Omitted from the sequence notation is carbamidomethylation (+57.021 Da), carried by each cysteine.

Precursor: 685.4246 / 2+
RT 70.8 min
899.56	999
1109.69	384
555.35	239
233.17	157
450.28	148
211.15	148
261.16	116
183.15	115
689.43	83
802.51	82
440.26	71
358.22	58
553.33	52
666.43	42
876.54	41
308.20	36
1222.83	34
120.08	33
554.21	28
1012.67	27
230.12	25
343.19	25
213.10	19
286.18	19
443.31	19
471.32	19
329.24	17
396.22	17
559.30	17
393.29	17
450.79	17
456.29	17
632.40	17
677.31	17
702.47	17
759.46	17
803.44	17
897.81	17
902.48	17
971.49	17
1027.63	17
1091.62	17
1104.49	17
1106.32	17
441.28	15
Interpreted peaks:
ion	m/z
y7	802.51
y8 +P	899.56
y8(2+)	450.28
y10 +PL	1109.69
y10(2+)	555.35
b2 +FL	261.16
b3 +P	358.22
y8-H2O(2+)	441.28
a2	233.17
internal-LP	211.15
internal-TQ	230.12
internal-PLP	308.20
Match: FLPLPLTQLLSK
Assignment confidence: 90%
Molecular formula: C67H112N14O16 | Theoretical neutral mass: 1368.8381 Da | Error: -2.5 ppm | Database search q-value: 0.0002 | Protein: All-trans-retinol 13,14-reductase (Retsat, Q64FW2) | Species: Mus musculus | Measured neutral mass: 1368.835 Da

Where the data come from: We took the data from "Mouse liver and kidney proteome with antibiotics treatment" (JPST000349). Sample from Mus musculus. Protein digestion was performed with trypsin. Measurements were performed with TripleTOF 5600 as the instrument.